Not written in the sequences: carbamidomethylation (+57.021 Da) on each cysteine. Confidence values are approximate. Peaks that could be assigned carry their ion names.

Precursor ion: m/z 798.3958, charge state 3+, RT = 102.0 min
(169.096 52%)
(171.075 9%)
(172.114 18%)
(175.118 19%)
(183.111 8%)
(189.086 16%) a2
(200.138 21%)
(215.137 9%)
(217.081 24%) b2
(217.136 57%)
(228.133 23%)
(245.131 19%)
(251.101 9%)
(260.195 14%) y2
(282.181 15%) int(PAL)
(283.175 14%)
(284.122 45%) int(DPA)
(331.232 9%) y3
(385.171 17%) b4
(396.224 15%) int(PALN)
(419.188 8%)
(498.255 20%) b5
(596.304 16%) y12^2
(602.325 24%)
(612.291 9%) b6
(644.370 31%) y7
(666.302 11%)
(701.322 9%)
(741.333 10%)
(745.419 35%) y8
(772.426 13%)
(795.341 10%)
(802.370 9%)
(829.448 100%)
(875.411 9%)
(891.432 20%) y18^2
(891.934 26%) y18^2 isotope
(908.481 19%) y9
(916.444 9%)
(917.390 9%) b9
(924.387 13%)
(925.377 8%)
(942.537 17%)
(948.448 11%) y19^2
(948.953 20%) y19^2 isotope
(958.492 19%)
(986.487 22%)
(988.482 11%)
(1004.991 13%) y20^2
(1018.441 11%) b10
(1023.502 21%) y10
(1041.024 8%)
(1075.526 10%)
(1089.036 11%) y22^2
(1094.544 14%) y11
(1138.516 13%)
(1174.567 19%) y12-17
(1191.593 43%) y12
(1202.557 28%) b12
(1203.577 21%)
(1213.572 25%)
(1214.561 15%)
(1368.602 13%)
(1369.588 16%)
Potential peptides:
* TDPALNPADTLAPADYTGANAALK and a sodium ion in place of a proton (+21.982 Da), position not fixed by the fragments [probable]
Precursor neutral mass: 2392.166 Da

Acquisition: Proteins were digested with trypsin. Acquisition instrument: Q Exactive.